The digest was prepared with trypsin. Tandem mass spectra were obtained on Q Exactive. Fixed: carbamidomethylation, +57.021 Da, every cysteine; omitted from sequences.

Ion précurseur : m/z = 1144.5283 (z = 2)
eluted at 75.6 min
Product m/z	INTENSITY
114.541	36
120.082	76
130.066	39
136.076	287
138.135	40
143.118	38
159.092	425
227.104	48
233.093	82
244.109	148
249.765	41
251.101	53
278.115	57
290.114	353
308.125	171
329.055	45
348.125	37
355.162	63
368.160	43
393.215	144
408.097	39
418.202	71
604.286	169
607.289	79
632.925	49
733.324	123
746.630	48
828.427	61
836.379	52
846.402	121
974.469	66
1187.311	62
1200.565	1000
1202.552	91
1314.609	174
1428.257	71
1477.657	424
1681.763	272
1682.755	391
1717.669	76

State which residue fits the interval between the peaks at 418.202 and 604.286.
Difference 186.084, in line with tryptophan (W) (residue mass 186.079).

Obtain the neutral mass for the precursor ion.
2287.042 Da, i.e. (m/z − 1.00728) × 2.

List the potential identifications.
YSGLWGFYNPEQLEWNRE
Probability correct: 0.99

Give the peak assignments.
m/z 418.202: y3
m/z 604.286: y4
m/z 733.324: y5
m/z 846.402: y6
m/z 974.469: y7
m/z 1200.565: y9
m/z 1314.609: y10
m/z 1477.657: y11
m/z 1681.763: y13
m/z 251.101: b2
m/z 308.125: b3
m/z 607.289: b5
m/z 233.093: b2-H2O
m/z 290.114: b3-H2O
m/z 227.104: internal PE
m/z 244.109: internal WG
m/z 278.115: internal YN
m/z 355.162: internal PEQ
m/z 368.160: internal GFY
m/z 120.082: imm F
m/z 136.076: imm Y
m/z 159.092: imm W
m/z 1682.755: y13 M+1

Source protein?
Lipoprotein (TPHV1_290003, A0A0B7GZJ0, Treponema phagedenis), residues 322 to 339; number of other genes with the same peptide: 1.